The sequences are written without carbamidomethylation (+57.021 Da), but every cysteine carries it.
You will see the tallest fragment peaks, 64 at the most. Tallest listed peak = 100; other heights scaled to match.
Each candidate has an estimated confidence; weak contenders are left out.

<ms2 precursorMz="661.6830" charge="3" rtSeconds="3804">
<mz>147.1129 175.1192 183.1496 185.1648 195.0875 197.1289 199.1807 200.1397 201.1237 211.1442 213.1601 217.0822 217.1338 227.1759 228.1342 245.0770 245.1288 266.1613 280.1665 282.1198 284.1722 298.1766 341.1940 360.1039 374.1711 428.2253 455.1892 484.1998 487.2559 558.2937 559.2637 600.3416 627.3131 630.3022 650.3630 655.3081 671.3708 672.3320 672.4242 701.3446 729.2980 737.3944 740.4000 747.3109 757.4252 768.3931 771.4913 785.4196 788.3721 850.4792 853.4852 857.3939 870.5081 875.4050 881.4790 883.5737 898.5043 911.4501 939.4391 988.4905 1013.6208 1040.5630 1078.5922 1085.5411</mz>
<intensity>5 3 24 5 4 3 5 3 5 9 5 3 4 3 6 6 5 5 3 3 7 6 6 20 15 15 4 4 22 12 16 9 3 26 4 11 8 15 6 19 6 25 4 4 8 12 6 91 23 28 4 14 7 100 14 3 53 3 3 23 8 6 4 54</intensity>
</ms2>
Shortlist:
  IPFELANLPISSAAMSGHK	very strong
Monoisotopic mass: 1982.0295 Da | Share of listed intensity explained: 77% | Protein match: Aminotransferase, class V (FUT82_01050, A0A0B7GYU1) | Protein positions: 186-204 | Observed mass: 1982.027 Da | Residues whose order the peaks leave open: I1-P2, F3-E4
Annotation:
* 147.1129 = y1
* 284.1722 = y2
* 341.1940 = y3
* 428.2253 = y4
* 559.2637 = y5
* 630.3022 = y6
* 701.3446 = y7
* 788.3721 = y8
* 875.4050 = y9
* 988.4905 = y10
* 1085.5411 = y11
* 211.1442 = b2
* 487.2559 = b4
* 600.3416 = b5
* 671.3708 = b6
* 785.4196 = b7
* 898.5043 = b8
* 266.1613 = y2-H2O
* 857.3939 = y9-H2O
* 768.3931 = b7-NH3
* 881.4790 = b8-NH3
* 183.1496 = a2
* 757.4252 = a7
* 870.5081 = a8
* 195.0875 = internal GH
* 200.1397 = internal NL-CO
* 201.1237 = internal IS
* 217.1338 = internal PF-CO
* 228.1342 = internal NL
* 245.1288 = internal PF
* 280.1665 = internal PIS-H2O
* 282.1198 = internal SGH
* 298.1766 = internal PIS
* 374.1711 = internal PFE
* 558.2937 = internal PFELA
* 672.3320 = internal PFELAN

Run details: Sample details: organism: Treponema phagedenis; material: cell pellet. The proteins underwent trypsin digestion. The instrument was Q Exactive.